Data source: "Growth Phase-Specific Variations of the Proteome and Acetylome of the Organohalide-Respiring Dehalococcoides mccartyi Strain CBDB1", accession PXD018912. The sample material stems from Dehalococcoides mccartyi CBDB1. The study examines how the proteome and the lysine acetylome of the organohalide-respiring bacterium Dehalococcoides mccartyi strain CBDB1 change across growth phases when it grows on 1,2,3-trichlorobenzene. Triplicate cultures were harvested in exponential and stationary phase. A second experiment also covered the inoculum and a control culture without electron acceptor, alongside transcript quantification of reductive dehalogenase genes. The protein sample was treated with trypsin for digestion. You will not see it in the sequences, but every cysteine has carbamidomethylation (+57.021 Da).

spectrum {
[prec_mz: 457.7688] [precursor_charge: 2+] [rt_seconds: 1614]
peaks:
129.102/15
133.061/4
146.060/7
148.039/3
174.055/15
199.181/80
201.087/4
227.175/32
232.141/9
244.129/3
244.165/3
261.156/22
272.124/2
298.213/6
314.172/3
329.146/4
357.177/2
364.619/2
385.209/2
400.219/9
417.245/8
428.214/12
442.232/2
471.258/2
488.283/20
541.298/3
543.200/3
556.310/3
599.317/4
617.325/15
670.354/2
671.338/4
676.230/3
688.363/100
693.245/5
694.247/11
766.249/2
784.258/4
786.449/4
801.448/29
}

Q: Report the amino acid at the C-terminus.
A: Asparagine, i.e. N.

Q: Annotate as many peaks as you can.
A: y1 = 133.061; y2 = 261.156; y4 = 417.245; y5 = 488.283; y6 = 617.325; y7 = 688.363; y8 = 801.448; b2 = 227.175; b3 = 298.213; y2-NH3 = 244.129; y4-NH3 = 400.219; y5-NH3 = 471.258; y6-H2O = 599.317; y7-H2O = 670.354; y7-NH3 = 671.338; a2 = 199.181; int(AE) = 201.087; int(AEA) = 272.124; int(LAE) = 314.172; int(AEAG) = 329.146; int(EAGV) = 357.177; int(LAEA) = 385.209

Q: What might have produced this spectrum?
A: ILAEAGVKN [confident]

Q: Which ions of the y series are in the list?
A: y1, y2, y4, y5, y6, y7 and y8.

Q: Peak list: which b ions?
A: b2 and b3.